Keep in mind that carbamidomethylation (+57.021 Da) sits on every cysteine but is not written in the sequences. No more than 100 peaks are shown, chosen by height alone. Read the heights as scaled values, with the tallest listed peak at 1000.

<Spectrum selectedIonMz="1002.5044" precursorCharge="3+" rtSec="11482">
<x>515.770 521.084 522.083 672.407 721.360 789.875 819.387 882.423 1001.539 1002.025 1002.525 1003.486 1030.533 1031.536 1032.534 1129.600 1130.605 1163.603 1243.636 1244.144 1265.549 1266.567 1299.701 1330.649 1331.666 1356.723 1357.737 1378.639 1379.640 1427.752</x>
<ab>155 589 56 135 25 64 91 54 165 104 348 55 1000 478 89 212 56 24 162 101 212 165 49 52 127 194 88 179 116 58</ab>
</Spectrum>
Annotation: 515.770 y9++; 721.360 b6; 789.875 b14++; 882.423 b17++; 1030.533 y9; 1031.536 y9 isotope; 1032.534 y9 2nd isotope; 1129.600 y10; 1130.605 y10 isotope; 1299.701 y12; 1356.723 y13; 1357.737 y13 isotope; 1427.752 y14
ID: SRNSYIQQSSDIQAAGGLVPMVIEQSAR
Posterior probability: 0.90
PTMs: none | Elemental formula: C126H209N39O44S | Monoisotopic mass: 3004.5036 Da | Precursor error: -4.1 ppm | Matched intensity: 48% | Cleavages seen: 7 of 27 | Protein: ATP-dependent Clp protease proteolytic subunit (clpP, Q88KJ0) | Organism: Pseudomonas putida | Observed mass: 3004.491 Da | Order not fixed by the main ion series: S1-I6, Q7-A14, P20-R28

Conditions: Sample origin: Pseudomonas putida KT2440. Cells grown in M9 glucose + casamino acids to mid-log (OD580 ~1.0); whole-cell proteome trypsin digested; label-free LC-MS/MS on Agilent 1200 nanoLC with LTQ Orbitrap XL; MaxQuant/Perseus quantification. Sample details: strain: PaW85 (KT2440 isogenic); material: whole cells; genotype: wild type; medium: M9 glucose + casamino acids; time: mid-log phase. Proteins were digested with trypsin. Data were collected on LTQ Orbitrap XL.